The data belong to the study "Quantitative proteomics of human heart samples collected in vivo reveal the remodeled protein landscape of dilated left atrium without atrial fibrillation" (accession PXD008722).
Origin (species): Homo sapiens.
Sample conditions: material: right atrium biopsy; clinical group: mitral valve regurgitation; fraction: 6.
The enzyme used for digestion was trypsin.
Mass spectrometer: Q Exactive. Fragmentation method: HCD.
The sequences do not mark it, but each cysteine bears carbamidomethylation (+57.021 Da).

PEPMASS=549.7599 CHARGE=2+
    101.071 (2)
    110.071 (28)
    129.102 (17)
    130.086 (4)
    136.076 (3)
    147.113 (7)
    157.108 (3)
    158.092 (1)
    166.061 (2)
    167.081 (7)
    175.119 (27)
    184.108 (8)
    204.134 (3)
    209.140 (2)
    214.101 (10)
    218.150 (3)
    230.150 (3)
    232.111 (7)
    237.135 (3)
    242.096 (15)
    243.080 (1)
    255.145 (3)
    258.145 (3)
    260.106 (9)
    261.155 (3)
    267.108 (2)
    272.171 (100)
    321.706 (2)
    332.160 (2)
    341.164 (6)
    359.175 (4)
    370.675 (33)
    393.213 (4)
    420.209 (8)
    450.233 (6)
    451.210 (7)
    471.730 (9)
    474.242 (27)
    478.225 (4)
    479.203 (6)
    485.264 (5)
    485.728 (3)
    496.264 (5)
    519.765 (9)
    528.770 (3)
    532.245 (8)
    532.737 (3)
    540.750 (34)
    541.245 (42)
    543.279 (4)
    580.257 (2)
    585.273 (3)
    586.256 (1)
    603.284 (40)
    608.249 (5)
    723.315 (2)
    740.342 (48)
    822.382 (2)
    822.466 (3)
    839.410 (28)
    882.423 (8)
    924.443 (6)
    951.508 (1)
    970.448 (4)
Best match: QMVHEGNQR, confident, 99%
Modifications: none | Elemental formula: C43H71N17O15S | Theoretical neutral mass: 1097.5036 Da | Error: +1.5 ppm | Intensity explained: 60% | Precursor neutral mass: 1097.505 Da
What each peak is: 740.342 is y6 | 541.245 is precursor-NH3(2+) | 603.284 is y5 | 540.750 is precursor-H2O(2+) | 370.675 is y6(2+) | 110.071 is imm(H) | 839.410 is y7 | 474.242 is y4 | 175.119 is y1 | 242.096 is b2-H2O | 260.106 is b2 | 420.209 is y7(2+) | 232.111 is a2 | 341.164 is b3-H2O | 479.203 is b4-NH3 | 608.249 is b5-NH3 | 970.448 is y8 | 359.175 is b3 | 478.225 is b4-H2O | 585.273 is y5-H2O | 237.135 is int VH | 485.728 is y8(2+) | 157.108 is y1-H2O | 267.108 is int HE | 723.315 is y6-NH3 | 101.071 is a1 | 822.382 is y7-NH3 | 209.140 is int VH-CO | 158.092 is y1-NH3 | 586.256 is y5-NH3 | 243.080 is b2-NH3